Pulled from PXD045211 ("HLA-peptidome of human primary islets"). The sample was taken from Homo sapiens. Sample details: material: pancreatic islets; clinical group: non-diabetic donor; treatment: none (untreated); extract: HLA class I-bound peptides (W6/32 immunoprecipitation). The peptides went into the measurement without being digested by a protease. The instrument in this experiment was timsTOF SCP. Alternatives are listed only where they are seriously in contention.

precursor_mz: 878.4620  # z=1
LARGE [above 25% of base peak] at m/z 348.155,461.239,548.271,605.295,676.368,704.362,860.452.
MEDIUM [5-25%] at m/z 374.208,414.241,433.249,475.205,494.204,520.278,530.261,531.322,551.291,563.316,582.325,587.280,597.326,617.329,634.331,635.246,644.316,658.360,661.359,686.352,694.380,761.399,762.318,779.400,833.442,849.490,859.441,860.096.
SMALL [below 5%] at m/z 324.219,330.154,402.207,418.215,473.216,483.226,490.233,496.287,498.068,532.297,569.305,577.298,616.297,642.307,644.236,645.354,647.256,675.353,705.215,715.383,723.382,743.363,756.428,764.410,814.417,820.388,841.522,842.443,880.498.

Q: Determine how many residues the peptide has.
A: Residue count: 9.

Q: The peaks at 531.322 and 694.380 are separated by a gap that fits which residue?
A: Gap of 163.058 observed, consistent with residue mass 163.063 for tyrosine (Y).

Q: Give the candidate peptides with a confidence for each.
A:
- SPYLSGVGV [secure]

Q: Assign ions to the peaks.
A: b7 at 704.362; y7-18 at 676.368; b5 at 548.271; b4 at 461.239; b3 at 348.155; b6 at 605.295; prec-18 at 860.452; b7-18 at 686.352; b6-18 at 587.280; PYLSGV internal at 617.329; y7 at 694.380; a5 at 520.278; b5-18 at 530.261; a4 at 433.249; y6 at 531.322; PYL internal at 374.208; a6 at 577.298; b8-18 at 743.363